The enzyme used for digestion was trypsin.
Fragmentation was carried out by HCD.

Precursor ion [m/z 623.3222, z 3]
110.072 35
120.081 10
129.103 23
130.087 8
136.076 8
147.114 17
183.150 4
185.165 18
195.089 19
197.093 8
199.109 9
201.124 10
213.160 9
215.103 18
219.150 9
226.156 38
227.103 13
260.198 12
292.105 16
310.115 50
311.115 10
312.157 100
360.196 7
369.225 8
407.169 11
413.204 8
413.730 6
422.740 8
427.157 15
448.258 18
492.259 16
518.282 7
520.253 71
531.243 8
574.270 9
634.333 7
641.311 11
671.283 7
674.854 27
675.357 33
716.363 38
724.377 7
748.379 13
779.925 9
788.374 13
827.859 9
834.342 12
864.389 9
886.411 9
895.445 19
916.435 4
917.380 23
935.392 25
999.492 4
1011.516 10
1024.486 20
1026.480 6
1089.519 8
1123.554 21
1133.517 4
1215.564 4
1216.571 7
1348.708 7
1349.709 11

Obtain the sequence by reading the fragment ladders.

For the precursor at m/z 623.3222 in charge state 3+, the neutral mass is 1866.945 Da.

In the y series, reading runs from the C-terminus and begins at water plus a proton (19.018):
y1 147.114: +128.096 = K
y2 260.198: +113.084 = L/I
y4 518.282: +258.084 = a gap consistent with E + E
y6 748.379: +230.097 = a gap that may be E + T, or M + V (this step gives no order)
y7 895.445: +147.066 = F
y8 1024.486: +129.041 = E
y9 1123.554: +99.068 = V
y11 1348.708: +225.154 = a gap that may be K + P (this step gives no order)
Remainder from the last y ion to MH+: 519.24 = a gap that this step does not resolve

The b series is read from the N-terminus and starts from a proton (1.007):
b2 195.089: +194.082 = a gap that may be G + H (this step gives no order)
b3 310.115: +115.026 = D
b4 407.169: +97.054 = P
b5 520.253: +113.084 = L/I

These singly charged ions give only part of the sequence: <194.082>DPL<225.154>VEF<230.097><258.084>LK. Read L as L or I.

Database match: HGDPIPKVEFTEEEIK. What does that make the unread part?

HG accounts for the 194.082 gap (calc. 194.080).
PK accounts for the 225.154 gap (calc. 225.148).
TE accounts for the 230.097 gap (calc. 230.090).
EE accounts for the 258.084 gap (calc. 258.085).
The peptide's calculated mass is 1866.936 Da.

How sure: almost certain, 99%
Fragment assignments: 110.072 imm. H | 120.081 imm. F | 129.103 y(1)-H2O | 130.087 y(1)-NH3 | 147.114 y(1) | 195.089 b(2) | 260.198 y(2) | 292.105 b(3)-H2O | 310.115 b(3) | 407.169 b(4) | 413.730 b(8)-H2O^2 | 422.740 b(8)^2 | 492.259 a(5) | 518.282 y(4) | 520.253 b(5) | 674.854 y(11)^2 | 675.357 y(11)^2 isotope | 748.379 y(6) | 779.925 y(13)^2 | 895.445 y(7) | 1024.486 y(8) | 1123.554 y(9) | 1348.708 y(11) | 1349.709 y(11) isotope